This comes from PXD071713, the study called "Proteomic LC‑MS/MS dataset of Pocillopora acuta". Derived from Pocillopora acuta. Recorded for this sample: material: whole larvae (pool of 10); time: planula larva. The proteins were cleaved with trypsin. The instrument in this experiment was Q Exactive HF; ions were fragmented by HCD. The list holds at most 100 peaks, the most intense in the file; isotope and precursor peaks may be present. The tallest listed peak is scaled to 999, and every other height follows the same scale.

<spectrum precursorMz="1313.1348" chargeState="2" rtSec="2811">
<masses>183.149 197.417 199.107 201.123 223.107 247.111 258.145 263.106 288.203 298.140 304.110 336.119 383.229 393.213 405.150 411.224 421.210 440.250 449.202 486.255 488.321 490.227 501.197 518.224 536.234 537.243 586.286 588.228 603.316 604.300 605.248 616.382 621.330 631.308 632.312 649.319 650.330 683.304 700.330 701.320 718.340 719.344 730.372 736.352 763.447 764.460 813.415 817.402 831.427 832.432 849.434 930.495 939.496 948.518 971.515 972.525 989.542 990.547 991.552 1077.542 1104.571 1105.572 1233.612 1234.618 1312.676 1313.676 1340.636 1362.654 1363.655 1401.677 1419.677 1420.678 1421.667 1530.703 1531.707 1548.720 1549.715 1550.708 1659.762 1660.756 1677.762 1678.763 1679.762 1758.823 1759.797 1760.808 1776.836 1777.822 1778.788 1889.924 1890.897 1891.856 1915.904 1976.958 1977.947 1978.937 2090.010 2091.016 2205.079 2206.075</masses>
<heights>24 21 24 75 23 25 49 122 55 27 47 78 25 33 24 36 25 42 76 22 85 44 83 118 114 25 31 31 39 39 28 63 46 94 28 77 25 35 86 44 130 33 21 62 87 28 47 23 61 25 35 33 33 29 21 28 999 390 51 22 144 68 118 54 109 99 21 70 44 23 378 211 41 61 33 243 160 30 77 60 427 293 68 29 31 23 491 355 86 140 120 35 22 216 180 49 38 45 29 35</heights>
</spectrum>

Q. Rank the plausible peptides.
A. SLGYDLSIVEEGEEDPEFQSILR
P(correct): 0.99
Other possibilities: none in contention

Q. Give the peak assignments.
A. 201.12 b2, 258.15 b3, 288.20 y2, 336.12 internal GYD, 393.21 a4, 421.21 b4, 449.20 internal LGYD, 488.32 y4, 518.22 b5-H2O, 536.23 b5, 537.24 b5 isotope, 616.38 y5, 621.33 a6, 631.31 b6-H2O, 632.31 b6-H2O isotope, 649.32 b6, 718.34 b7-H2O, 719.34 b7-H2O isotope, 736.35 b7, 763.45 y6, 831.43 b8-H2O, 832.43 b8-H2O isotope, 849.43 b8, 930.50 b9-H2O, 948.52 b9, 972.53 y8-NH3, 989.54 y8, 990.55 y8 isotope, 991.55 y8 2nd isotope, 1077.54 b10, 1104.57 y9, 1105.57 y9 isotope, 1233.61 y10, 1234.62 y10 isotope, 1362.65 y11, 1363.66 y11 isotope, 1401.68 y12-H2O, 1419.68 y12, 1420.68 y12 isotope, 1530.70 y13-H2O, 1531.71 y13-H2O isotope, 1548.72 y13, 1549.72 y13 isotope, 1550.71 y13 2nd isotope, 1659.76 y14-H2O, 1660.76 y14-H2O isotope, 1677.76 y14, 1678.76 y14 isotope, 1679.76 y14 2nd isotope, 1758.82 y15-H2O, 1759.80 y15-NH3, 1760.81 y15-NH3 isotope, 1776.84 y15, 1889.92 y16, 1976.96 y17, 1977.95 y17 isotope, 1978.94 y17 2nd isotope, 2090.01 y18, 2091.02 y18 isotope, 2205.08 y19, 2206.08 y19 isotope

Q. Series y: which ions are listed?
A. y2, y4, y5, y6, y8, y9, y10, y11, y12, y13, y14, y15, y16, y17, y18 and y19.

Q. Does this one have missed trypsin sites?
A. No, none.